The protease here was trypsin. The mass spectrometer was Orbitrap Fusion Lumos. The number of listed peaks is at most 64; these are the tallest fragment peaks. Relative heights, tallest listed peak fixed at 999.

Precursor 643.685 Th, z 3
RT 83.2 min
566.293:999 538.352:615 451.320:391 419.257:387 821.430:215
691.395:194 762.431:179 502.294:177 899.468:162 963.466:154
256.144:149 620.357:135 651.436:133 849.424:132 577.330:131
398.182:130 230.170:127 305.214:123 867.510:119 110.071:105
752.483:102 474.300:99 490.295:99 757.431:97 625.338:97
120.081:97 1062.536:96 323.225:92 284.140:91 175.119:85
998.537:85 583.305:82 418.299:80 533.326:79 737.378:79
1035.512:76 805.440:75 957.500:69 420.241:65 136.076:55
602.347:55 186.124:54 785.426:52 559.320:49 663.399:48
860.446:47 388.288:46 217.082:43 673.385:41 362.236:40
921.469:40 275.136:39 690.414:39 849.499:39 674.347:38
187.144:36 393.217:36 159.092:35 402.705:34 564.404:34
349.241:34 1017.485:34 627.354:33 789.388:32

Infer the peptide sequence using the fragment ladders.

For the precursor at m/z 643.685 in charge state 3+, the neutral mass is 1928.033 Da.

With water plus a proton (19.018) as the starting point, the y ladder from the C-terminus reads:
y1 451.320: +432.302 = K(+304.21)
y2 538.352: +87.032 = S
y3 651.436: +113.084 = L/I
y4 752.483: +101.047 = T
y5 867.510: +115.027 = D
Between the last y ion and the whole peptide (MH+): 1061.53 = a stretch that the mass alone does not identify

The b series is read from the N-terminus and starts from a proton (1.007):
b1 419.257: +418.250 = N with the terminal +304.21
b2 566.293: +147.036 = M(+15.99)
b4 849.424: +283.131 = a mass that would fit P + W
b5 963.466: +114.042 = N
b6 1062.536: +99.070 = V

Reading, N- to C-terminus: [+304.2071]-NM[+15.9949]{283.131}NVDTLSK[+304.2071] (unresolved stretches are given as masses). Leu and Ile weigh the same, so both are written L.

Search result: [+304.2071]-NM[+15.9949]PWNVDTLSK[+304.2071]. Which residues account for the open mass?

283.131: PW, 283.132 by calculation
Total: 1928.032 Da calculated, 1928.033 Da from the precursor.

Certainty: very high
Interpreted peaks: {"W immonium": 159.092, "internal-DT": 217.082, "internal-PW-CO": 256.144, "internal-PW": 284.140, "tag ion": 305.214, "internal-PWN": 398.182, "b1": 419.257, "y1": 451.320, "b2-CH4SO": 502.294, "y2": 538.352, "b2": 566.293, "y8-NH3++": 625.338, "y3": 651.436, "y4": 752.483, "b4-CH4SO": 785.426, "a4": 821.430, "b4": 849.424, "y5-H2O": 849.499, "y5": 867.510, "b5-CH4SO": 899.468, "b5": 963.466, "b6-CH4SO": 998.537, "b6": 1062.536}
Likely interfering peptide: [+304.2071]-IDSAAMNDDITTSLR/3 at m/z 643.00, with y1 175.119, b2 533.326, y5 577.330, b3 620.357, y6 690.414, b4 691.395, b5 762.431, y7 805.440